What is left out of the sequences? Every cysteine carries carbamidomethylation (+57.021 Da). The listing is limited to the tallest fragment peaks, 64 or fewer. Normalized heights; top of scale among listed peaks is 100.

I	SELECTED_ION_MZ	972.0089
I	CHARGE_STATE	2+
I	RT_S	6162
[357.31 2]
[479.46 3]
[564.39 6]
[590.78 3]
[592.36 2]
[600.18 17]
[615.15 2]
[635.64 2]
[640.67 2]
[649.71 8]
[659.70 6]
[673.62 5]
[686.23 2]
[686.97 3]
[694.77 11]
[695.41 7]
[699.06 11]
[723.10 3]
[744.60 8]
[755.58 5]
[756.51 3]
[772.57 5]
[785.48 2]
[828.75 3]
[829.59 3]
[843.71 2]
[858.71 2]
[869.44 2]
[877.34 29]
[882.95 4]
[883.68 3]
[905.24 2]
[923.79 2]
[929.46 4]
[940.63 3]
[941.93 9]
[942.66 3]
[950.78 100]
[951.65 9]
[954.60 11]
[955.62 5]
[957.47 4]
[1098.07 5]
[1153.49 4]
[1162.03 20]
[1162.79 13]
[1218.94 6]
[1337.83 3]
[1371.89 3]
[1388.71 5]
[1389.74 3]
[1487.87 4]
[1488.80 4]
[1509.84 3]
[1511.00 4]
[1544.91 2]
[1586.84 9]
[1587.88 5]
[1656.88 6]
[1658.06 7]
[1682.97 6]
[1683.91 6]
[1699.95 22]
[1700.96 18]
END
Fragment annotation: 877.34 [y16^2], 1388.71 [b12], 694.77 [b12^2], 1487.87 [b13 +V], 744.60 [b13^2], 1586.84 [b14 +V], 1699.95 [b15 +I], 950.78 [y9-NH3], 1682.97 [b15-NH3], 951.65 [y9-NH3 13C], 1389.74 [b12 13C], 1488.80 [b13 13C], 1587.88 [b14 13C], 1683.91 [b15-NH3 13C], 1700.96 [b15 13C]
Putative IDs: {"[+43.0058]-FPSGTQEWNRAAVVIPK": "fairly high, 85%", "something unlisted": "very low, 15%"}
Error: -1.5 ppm; Backbone bonds with an ion: 5 of 16; Species: Bacillus subtilis

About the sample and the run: organism=Bacillus subtilis subsp. subtilis str. 168. Sample details: strain: 168 trp+; material: cells; extract: Lys-C digest; method: LTQ Orbitrap Elite, CID. Peptides were fragmented with CID. The fragment scans are low resolution (about ±0.5 m/z).